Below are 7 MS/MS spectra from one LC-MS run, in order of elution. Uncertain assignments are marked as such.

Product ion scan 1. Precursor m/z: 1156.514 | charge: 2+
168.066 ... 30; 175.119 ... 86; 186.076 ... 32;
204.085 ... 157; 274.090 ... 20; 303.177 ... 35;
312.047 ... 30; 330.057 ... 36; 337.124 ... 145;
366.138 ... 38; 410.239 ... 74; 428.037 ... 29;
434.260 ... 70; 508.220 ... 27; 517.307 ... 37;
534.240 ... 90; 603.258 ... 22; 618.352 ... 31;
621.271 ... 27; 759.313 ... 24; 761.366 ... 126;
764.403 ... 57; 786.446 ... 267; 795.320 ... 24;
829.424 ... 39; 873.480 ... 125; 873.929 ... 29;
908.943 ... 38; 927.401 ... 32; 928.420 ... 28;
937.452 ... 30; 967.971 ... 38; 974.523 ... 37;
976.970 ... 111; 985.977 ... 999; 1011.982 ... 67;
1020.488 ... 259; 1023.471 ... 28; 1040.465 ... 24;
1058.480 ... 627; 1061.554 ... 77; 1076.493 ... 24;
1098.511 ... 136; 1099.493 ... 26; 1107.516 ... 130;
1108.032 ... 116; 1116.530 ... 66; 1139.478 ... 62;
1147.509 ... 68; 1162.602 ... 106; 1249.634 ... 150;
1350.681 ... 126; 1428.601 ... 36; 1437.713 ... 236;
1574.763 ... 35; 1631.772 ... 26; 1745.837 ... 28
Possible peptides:
1. SSS(ph)PGAGGGHSTSTSTSPATTLQR | 0.90
2. S(ph)SSPGAGGGHSTSTSTSPATTLQR | 0.05
The fragments leave the site open.
What each peak is for the leading candidate: 985.977 -> y21++, 786.446 -> y7, 1020.488 -> y22-H3PO4++, 1437.713 -> y14, 1249.634 -> y12, 1107.516 -> p-H3PO4++, 1350.681 -> y13, 873.480 -> y8, 976.970 -> y21-H2O++, 1162.602 -> y11, 175.119 -> y1, 1061.554 -> y10, 1147.509 -> p-H2O++, 908.943 -> y19++, 974.523 -> y9, 517.307 -> y4, 1428.601 -> b17-H3PO4, 303.177 -> y2, 1574.763 -> y15, 618.352 -> y5, 937.452 -> y20++, 1745.837 -> y18

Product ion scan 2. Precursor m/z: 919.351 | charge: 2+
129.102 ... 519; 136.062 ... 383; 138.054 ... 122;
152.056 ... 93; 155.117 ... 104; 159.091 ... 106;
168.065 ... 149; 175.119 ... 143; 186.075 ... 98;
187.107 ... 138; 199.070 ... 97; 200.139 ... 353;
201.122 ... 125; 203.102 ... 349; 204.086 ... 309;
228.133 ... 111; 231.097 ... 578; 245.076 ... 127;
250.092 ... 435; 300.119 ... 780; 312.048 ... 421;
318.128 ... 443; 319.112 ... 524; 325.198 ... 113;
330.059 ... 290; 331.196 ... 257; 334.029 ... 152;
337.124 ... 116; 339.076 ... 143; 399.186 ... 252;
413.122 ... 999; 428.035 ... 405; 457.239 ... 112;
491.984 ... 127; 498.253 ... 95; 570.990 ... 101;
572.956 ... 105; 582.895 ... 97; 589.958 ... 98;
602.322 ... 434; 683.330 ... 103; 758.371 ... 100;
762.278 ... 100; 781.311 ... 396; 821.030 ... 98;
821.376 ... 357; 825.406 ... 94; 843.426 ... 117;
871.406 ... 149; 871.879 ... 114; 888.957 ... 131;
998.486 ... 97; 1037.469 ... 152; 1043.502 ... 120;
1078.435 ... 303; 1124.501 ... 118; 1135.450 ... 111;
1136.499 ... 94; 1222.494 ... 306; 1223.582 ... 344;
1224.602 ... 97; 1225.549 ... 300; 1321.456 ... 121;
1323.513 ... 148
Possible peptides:
1. TESVTSGPMS(ph)PEGS(ph)PSK | 0.95
Organism: Macaca mulatta
What each peak is: 300.119 -> b3-H2O, 231.097 -> b2, 129.102 -> y1-H2O, 318.128 -> b3, 781.311 -> y7, 203.102 -> a2, 1222.494 -> y12-H3PO4, 1078.435 -> y10-H3PO4, 331.196 -> y3, 399.186 -> b4-H2O, 1323.513 -> y13-H3PO4, 457.239 -> y5-H3PO4, 1135.450 -> y11-H3PO4, 683.330 -> y7-H3PO4

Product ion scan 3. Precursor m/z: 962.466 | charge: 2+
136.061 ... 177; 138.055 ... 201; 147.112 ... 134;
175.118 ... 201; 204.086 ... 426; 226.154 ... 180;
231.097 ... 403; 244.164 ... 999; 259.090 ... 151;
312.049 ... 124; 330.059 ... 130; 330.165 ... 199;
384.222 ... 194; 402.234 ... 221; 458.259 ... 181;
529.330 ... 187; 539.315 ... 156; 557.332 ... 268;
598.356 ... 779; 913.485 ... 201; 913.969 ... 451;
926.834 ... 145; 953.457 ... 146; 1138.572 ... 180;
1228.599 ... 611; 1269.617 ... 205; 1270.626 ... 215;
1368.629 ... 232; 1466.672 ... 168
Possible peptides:
1. KTEVVMNSQQT(ph)PVGTPK | 0.75
2. KTEVVMNS(ph)QQTPVGTPK | 0.15
The fragments leave the site open.
What each peak is for the leading candidate: 244.164 -> y2, 598.356 -> y6, 1228.599 -> b11-H3PO4, 231.097 -> internal-TE, 557.332 -> b5, 402.234 -> y4, 1270.626 -> y12-H3PO4 M+1, 1269.617 -> y12-H3PO4, 913.485 -> p-H3PO4++, 330.165 -> internal-TEV, 384.222 -> y4-H2O, 529.330 -> a5, 458.259 -> b4, 226.154 -> y2-H2O, 1138.572 -> y11-H3PO4, 1466.672 -> y13, 539.315 -> b5-H2O, 953.457 -> p-H2O++, 147.112 -> y1

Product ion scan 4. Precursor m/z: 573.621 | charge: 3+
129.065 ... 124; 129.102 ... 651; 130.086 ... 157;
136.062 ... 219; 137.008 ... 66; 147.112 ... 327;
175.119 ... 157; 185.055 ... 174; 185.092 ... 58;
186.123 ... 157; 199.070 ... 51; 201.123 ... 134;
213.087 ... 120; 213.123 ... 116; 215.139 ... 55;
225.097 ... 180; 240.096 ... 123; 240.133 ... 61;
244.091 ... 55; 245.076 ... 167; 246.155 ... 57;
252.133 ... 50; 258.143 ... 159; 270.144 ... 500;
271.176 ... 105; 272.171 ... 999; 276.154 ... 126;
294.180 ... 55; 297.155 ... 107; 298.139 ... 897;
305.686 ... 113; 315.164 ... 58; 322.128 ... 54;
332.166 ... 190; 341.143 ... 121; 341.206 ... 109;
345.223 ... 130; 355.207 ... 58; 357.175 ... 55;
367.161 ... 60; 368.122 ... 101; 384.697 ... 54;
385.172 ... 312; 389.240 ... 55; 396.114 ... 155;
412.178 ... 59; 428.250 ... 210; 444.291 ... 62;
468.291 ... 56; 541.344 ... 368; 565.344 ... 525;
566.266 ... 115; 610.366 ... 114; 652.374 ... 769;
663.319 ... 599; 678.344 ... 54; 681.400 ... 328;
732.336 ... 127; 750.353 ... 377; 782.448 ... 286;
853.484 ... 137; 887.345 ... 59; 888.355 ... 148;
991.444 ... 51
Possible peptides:
1. GKELPDQATAS(ph)PVVAR | 0.99
Organism: Macaca mulatta
What each peak is: 298.139 -> b3-NH3, 541.344 -> y5, 681.400 -> y7-H3PO4, 782.448 -> y8-H3PO4, 428.250 -> b4, 175.119 -> y1, 186.123 -> b2, 853.484 -> y9-H3PO4, 345.223 -> y3, 341.143 -> internal-PDQ, 610.366 -> y6-H3PO4, 305.686 -> y6-H3PO4++, 341.206 -> y7-H3PO4++, 297.155 -> b3-H2O, 271.176 -> y5++, 444.291 -> y4, 412.178 -> internal-PDQA, 315.164 -> b3, 246.155 -> y2, 384.697 -> b7++

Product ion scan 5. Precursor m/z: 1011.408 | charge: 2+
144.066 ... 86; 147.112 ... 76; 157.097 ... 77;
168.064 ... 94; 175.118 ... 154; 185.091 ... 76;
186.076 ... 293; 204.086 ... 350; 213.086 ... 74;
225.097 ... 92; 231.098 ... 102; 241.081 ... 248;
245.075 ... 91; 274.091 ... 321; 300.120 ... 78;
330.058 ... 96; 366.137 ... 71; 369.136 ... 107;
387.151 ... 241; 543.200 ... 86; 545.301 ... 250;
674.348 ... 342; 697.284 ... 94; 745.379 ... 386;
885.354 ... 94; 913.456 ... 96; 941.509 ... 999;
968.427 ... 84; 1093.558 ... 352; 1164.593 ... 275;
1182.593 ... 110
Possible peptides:
1. SPSDSS(ph)TAST(ph)PVAEQIER | 0.20
2. SPSDSST(ph)AST(ph)PVAEQIER | 0.15
3. SPSDS(ph)STAST(ph)PVAEQIER | 0.15
4. SPSDSS(ph)TAS(ph)TPVAEQIER | 0.10
The fragments leave the site open.
What each peak is for the leading candidate: 941.509 -> y8, 745.379 -> y6, 674.348 -> y5, 545.301 -> y4, 387.151 -> b4, 175.118 -> y1, 1182.593 -> y11-H3PO4, 369.136 -> b4-H2O, 543.200 -> b6-H3PO4, 300.120 -> internal-PSD, 157.097 -> a2, 185.091 -> b2

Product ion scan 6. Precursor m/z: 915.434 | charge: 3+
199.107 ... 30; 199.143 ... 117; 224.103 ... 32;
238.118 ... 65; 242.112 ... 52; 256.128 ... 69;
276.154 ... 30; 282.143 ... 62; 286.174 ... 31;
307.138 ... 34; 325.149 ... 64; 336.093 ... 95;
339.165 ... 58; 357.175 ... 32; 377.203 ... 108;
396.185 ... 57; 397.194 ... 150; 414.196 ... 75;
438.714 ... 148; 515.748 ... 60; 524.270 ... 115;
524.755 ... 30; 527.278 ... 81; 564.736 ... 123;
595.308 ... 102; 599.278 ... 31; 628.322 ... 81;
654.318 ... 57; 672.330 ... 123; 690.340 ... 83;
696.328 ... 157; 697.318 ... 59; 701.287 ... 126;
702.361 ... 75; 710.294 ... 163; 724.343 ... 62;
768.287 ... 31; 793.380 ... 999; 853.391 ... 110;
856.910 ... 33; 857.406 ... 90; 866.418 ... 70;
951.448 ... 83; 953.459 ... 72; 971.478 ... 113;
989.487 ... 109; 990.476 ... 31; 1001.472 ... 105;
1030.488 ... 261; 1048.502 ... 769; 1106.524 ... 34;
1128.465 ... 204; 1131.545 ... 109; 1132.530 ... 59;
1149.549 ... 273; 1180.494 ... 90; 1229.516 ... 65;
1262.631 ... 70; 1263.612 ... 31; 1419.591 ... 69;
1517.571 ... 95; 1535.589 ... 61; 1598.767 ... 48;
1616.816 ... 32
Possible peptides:
1. AGKSGTSTPTTPGS(ph)TAITPGTPPSYSSR | 0.45
2. AGKSGTSTPTTPGST(ph)AITPGTPPSYSSR | 0.30
3. AGKSGTSTPTTPGSTAITPGT(ph)PPSYSSR | 0.05
The fragments leave the site open.
What each peak is for the leading candidate: 793.380 -> y7, 1048.502 -> y10, 1149.549 -> y11, 1030.488 -> y10-H2O, 696.328 -> y6, 397.194 -> y7++, 438.714 -> y8-H2O++, 672.330 -> b8-H2O, 971.478 -> b11-H2O, 1131.545 -> y11-H2O, 989.487 -> b11, 951.448 -> y9, 690.340 -> b8, 1262.631 -> y12, 256.128 -> internal-TPG, 238.118 -> internal-TPG-H2O, 282.143 -> internal-PPS, 515.748 -> y10-H2O++, 1132.530 -> y11-NH3, 357.175 -> internal-TTPG, 286.174 -> internal-TAI, 599.278 -> y5, 524.755 -> y10++, 199.107 -> internal-TP

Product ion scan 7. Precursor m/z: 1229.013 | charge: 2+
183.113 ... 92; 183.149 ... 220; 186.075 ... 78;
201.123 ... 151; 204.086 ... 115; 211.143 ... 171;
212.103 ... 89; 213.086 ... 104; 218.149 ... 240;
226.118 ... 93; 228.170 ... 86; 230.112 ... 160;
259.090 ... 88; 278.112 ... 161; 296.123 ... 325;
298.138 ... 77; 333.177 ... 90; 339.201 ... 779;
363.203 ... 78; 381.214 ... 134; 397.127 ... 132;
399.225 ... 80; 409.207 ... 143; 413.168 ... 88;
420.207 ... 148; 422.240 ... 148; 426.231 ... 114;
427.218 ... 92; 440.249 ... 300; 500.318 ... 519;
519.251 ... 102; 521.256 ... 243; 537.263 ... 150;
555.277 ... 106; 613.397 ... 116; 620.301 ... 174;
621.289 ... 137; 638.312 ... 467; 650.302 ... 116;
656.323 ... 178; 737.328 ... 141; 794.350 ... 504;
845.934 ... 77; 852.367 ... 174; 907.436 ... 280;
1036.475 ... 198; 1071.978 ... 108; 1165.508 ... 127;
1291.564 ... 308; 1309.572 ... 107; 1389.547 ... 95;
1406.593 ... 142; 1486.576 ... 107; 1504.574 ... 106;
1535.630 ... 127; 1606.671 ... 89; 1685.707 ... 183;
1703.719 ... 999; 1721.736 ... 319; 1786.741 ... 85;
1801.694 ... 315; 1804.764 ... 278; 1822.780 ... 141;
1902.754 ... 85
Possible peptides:
1. ESPLQTPAEDGS(ph)EELGSETSDAK | 0.99
What each peak is: 1703.719 -> y17-H3PO4, 339.201 -> internal-PLQ, 794.350 -> y8, 638.312 -> b6-H2O, 296.123 -> b3-H2O, 1801.694 -> y17, 1291.564 -> y13-H3PO4, 440.249 -> internal-PLQT, 907.436 -> y9, 1804.764 -> y18-H3PO4, 521.256 -> y5, 218.149 -> y2, 183.149 -> internal-PL-CO, 1036.475 -> y10, 656.323 -> b6, 852.367 -> y17-H3PO4++, 211.143 -> internal-PL, 230.112 -> internal-QT, 201.123 -> y2-NH3, 537.263 -> b5-H2O, 420.207 -> y4, 409.207 -> b4-H2O, 1406.593 -> y14-H3PO4, 737.328 -> y7, 1165.508 -> y11, 1535.630 -> y15-H3PO4, 650.302 -> y6, 426.231 -> internal-SPLQ, 1071.978 -> y21-H3PO4++, 555.277 -> b5, 1504.574 -> y14, 1389.547 -> y13, 427.218 -> b4, 333.177 -> y3, 212.103 -> internal-QT-H2O, 1606.671 -> y16-H3PO4, 259.090 -> internal-EE, 413.168 -> internal-PAED, 1902.754 -> y18, 399.225 -> a4, 298.138 -> internal-PAE

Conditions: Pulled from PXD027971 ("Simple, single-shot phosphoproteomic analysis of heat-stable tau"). The study covers Macaca mulatta and Rattus norvegicus. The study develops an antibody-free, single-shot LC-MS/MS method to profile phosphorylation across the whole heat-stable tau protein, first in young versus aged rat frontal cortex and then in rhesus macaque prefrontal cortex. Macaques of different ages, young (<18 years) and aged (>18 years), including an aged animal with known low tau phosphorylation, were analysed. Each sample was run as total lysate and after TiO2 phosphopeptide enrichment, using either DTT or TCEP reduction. Sample details: material: dorsolateral prefrontal cortex; time: 15.5 years of age; age group: young; extract: heat-stable fraction, TiO2 phosphopeptide enrichment. Proteins were subjected to digestion with trypsin. The data come from Q Exactive.